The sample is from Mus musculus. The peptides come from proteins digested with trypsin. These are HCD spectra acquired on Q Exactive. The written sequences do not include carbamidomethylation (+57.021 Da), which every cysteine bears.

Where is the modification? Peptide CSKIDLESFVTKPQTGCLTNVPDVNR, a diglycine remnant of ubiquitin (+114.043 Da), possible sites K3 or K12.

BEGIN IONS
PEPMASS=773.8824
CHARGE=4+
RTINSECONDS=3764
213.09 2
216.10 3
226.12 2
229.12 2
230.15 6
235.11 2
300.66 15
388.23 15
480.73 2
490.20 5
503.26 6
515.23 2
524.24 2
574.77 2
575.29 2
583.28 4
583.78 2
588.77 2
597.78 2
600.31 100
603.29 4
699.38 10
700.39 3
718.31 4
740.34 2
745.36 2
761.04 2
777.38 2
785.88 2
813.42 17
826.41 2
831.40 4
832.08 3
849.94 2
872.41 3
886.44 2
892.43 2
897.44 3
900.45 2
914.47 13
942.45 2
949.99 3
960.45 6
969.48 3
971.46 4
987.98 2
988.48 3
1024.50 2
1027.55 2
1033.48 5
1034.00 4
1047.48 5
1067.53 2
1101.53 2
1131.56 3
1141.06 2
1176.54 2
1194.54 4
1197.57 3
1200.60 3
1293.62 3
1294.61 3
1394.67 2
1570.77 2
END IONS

The modification sits at K3, so the peptide is CSK[GG]IDLESFVTKPQTGCLTNVPDVNR. The ion evidence from b3 at 490.20, b7 at 960.45 and b8 at 1047.48 matches a modified K3 and not a modification on K12.

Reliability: almost certain
Assignments:
213.09	int. PD
216.10	int. TN
226.12	int. PQ
229.12	int. ID
230.15	int. TK
235.11	int. SF
300.66	y5(2+)
388.23	y3
480.73	b7(2+)
490.20	b3
503.26	y4
515.23	b8-18(2+)
524.24	b8(2+)
583.28	y5-17
588.77	b9-18(2+)
597.78	b9(2+)
600.31	y5
603.29	b4
699.38	y6
718.31	b5
777.38	y14-17(2+)
785.88	y14(2+)
813.42	y7
831.40	b6
849.94	y15(2+)
897.44	y8-17
900.45	y16(2+)
914.47	y8
949.99	y17(2+)
960.45	b7
1027.55	y9
1033.48	b17(2+)
1047.48	b8
1131.56	y20(2+)
1176.54	b9-18
1194.54	b9
1197.57	b20(2+)
1293.62	b10
1394.67	b11
1570.77	y14